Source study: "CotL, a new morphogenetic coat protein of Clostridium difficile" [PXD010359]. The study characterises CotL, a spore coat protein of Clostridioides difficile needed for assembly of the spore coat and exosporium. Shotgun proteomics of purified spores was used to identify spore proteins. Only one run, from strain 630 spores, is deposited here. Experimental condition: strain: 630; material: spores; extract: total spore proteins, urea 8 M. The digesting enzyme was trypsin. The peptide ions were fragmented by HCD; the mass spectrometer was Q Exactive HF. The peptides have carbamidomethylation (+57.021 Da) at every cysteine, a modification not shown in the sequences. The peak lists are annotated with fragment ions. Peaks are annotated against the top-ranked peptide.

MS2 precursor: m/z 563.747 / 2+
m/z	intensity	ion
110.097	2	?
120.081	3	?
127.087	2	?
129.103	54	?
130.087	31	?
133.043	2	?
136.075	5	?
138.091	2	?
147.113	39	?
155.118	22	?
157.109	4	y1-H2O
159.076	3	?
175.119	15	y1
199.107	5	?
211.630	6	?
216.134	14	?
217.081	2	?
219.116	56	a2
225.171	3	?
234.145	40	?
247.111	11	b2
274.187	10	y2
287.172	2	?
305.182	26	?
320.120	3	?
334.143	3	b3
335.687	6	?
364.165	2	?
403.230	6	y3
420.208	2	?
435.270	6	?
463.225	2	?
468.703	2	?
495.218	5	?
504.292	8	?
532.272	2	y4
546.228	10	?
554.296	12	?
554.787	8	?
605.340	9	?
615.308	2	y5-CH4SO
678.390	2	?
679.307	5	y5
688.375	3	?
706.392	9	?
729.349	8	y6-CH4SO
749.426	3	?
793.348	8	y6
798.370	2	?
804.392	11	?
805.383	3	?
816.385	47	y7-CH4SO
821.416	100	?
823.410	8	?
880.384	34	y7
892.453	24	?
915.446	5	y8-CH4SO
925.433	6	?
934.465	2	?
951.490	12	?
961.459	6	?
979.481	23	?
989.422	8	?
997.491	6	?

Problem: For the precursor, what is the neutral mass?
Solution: The calculation (m/z − 1.00728) × 2 returns 1125.479 Da.

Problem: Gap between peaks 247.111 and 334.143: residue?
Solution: The step is 87.032; serine (S) has residue mass 87.032 and matches it.

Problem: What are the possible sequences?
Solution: M[+15.9949]VSNM[+15.9949]EEVR
Confidence: 0.99